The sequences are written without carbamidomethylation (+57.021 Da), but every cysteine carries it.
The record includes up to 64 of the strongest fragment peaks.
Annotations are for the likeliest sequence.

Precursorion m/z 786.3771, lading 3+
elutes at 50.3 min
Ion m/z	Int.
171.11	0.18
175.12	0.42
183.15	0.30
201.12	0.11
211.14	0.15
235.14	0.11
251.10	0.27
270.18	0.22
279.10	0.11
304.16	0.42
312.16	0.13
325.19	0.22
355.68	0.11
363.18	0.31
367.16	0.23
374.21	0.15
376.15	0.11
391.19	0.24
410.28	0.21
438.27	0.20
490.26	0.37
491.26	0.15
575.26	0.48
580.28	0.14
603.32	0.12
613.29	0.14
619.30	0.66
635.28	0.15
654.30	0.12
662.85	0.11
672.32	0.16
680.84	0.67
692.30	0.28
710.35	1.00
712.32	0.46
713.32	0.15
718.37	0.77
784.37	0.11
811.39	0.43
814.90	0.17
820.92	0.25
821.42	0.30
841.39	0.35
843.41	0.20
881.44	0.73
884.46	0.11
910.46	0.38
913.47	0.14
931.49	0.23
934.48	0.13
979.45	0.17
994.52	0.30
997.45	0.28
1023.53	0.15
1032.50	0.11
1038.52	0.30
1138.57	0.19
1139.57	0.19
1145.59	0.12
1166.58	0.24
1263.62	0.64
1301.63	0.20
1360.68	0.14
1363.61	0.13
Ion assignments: y1 +R 175.12, y2 +E 304.16, y3 +S 391.19, y4 +V 490.26, y5 +E 619.30, y6 +V 718.37, y7 +Y 881.44, y8 +L 994.52, y10 +GD 1166.58, y11 +P 1263.62, y12 +P 1360.68, y12^2+ 680.84, y16^2+ 814.90, y17^2+ +G 843.41, b2 +LS 201.12, b7 672.32, b12 997.45, b16 1363.61, b12-18 979.45, internal PPGD 367.16
Interpretation: LSGEGEVGPGGGPPGDLYVEVSER (prob. 0.99)
Mods: none; Calculated monoisotopic mass: 2356.1183 Da; Precursor mass error: -3.7 ppm; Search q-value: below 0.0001; Source protein: Chaperone protein DnaJ (dnaJ, Q0RP77); Protein positions: 232-255; Protein's organism: Frankia alni; Neutral mass: 2356.109 Da

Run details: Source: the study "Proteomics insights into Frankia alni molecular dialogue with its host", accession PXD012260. This sample is of Frankia alni ACN14a origin. Recorded for this sample: strain: ACN14a. Peptides were generated by digestion with trypsin. MS used: Q Exactive.